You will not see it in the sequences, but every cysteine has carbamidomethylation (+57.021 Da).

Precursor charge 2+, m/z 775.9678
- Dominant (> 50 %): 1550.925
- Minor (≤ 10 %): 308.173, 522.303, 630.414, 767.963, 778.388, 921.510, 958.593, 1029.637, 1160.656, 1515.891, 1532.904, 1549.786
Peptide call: GHLK(+86.04)ANTIGISLIK
ID confidence: 0.40
Competing matches: none
Precursor neutral mass: 1549.921 Da
Assigned peaks: 630.414 is y6, 958.593 is y9, 1029.637 is y10, 308.173 is b3, 522.303 is b4, 921.510 is b8, 1160.656 is b11-H2O, 1550.925 is prec

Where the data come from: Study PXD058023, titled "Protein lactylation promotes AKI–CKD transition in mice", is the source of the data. Material from Mus musculus was analysed. Sample details: material: kidney. Protease: trypsin. MS instrument: timsTOF Pro. These are deconvoluted peaks, so an ion of higher charge, the precursor included, can appear at its 1+ m/z.